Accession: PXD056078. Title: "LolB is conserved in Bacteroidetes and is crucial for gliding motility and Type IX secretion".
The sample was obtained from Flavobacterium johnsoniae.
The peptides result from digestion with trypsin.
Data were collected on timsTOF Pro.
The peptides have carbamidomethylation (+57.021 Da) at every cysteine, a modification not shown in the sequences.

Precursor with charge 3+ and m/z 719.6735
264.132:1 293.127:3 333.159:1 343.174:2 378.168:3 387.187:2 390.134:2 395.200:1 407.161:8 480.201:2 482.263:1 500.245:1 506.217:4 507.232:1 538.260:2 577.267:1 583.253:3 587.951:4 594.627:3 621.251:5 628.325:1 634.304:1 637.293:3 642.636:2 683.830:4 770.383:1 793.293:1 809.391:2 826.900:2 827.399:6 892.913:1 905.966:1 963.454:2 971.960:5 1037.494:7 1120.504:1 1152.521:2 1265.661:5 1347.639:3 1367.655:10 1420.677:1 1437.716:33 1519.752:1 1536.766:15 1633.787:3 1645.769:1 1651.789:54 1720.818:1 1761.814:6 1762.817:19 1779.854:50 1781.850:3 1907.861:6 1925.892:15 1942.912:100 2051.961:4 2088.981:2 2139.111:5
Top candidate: DVYQDVATIDVERDNYNK (firm, 99%)
Elemental formula: C92H141N25O35; Calculated monoisotopic mass: 2156.0022 Da; Error: -1.6 ppm; Bond coverage: 10 of 17; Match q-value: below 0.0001; Order not fixed by the main ion series: D1-V2, T8-I9, V11-E12, R13-D14, N15-K18
Peak labels:
1942.912	y16
1651.789	y14
1779.854	y15
1437.716	y12
1762.817	y15-NH3
1925.892	y16-NH3
1536.766	y13
1037.494	y8
1761.814	y15-H2O
621.251	b5
971.960	y16 2+
506.217	b4
683.830	y11 2+
378.168	b3
1633.787	y14-H2O
809.391	y6
387.187	int DVAT
1152.521	y9
538.260	y4
963.454	y16-NH3 2+
1420.677	y12-NH3
500.245	int DVER
1120.504	b10
1519.752	y13-NH3